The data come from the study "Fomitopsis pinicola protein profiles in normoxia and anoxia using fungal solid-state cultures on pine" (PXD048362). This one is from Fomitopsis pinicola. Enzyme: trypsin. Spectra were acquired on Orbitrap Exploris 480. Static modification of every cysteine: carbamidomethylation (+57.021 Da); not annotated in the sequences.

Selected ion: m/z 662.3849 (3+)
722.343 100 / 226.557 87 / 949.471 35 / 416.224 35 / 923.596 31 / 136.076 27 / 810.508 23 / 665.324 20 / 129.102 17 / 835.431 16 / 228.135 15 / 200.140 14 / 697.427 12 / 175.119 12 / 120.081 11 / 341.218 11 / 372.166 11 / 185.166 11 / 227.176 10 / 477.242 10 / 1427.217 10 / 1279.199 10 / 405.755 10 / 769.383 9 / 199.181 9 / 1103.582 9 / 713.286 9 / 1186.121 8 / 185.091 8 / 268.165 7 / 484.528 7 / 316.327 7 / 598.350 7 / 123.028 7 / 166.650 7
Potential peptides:
#1 LVKNELLLINIGSTSTGGR, 99%
Mods: none | Chemical formula: C86H153N25O28 | Calculated monoisotopic mass: 1984.1317 Da | Mass error: +0.6 ppm | Matched intensity: 54% | Backbone bonds with an ion: 9 of 18 | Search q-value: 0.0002 | Residues whose order the peaks leave open: L1-L6, S13-T14, S15-G18
Assigned peaks:
y1: 175.119
a2: 185.166
internal-LL-28: 199.181
internal-IN-28: 200.140
internal-LL: 227.176
internal-IN: 228.135
internal-LIN: 341.218
b7^2: 405.755
y5: 477.242
y7: 665.324
b6: 697.427
y8: 722.343
b7: 810.508
y9: 835.431
b8: 923.596
y10: 949.471